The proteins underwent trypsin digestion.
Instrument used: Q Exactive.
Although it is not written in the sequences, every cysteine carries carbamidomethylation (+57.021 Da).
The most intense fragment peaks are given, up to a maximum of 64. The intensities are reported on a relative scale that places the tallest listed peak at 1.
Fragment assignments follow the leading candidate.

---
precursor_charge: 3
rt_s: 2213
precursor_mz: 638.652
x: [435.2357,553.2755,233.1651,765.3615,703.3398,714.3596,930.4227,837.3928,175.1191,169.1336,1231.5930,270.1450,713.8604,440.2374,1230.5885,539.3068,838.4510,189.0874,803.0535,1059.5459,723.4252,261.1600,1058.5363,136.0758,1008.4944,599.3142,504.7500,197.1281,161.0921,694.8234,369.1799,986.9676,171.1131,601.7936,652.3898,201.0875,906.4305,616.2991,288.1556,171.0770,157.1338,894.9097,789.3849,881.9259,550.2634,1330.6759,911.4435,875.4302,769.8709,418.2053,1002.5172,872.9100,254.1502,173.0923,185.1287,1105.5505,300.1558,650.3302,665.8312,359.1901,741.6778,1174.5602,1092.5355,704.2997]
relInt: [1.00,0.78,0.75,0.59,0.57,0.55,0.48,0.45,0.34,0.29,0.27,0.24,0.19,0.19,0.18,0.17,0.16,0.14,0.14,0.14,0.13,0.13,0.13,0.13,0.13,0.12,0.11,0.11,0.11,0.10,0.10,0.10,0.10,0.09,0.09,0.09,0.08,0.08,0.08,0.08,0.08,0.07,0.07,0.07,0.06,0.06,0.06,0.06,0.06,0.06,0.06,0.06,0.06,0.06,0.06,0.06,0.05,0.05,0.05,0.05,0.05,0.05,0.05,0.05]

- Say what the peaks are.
  175.1191: y1
1231.5930: y12 isotope
270.1450: b3-H2O
713.8604: y14++
440.2374: y4
1230.5885: y12
539.3068: y5
838.4510: y8
189.0874: b2
1059.5459: y10 isotope
723.4252: y7
1058.5363: y10
136.0758: imm Y
161.0921: a2
369.1799: int(PVGD)
652.3898: y6
288.1556: b3
171.0770: b2-H2O
769.8709: y15-NH3++
254.1502: int(PVG)
300.1558: int(VAE)
359.1901: b4

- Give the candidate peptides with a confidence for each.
  1. TSVAEPVGDGYDALVAGHR, probability 99%

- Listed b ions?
  b2, b3 and b4.

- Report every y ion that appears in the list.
  y1, y4, y5, y6, y7, y8, y10, y12 and y14.

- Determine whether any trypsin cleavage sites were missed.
  No site was missed.

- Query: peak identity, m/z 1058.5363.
  Ion: y10. m/z: 1058.5363. Corresponds to the last 10 residues (GYDALVAGHR), charge 1+.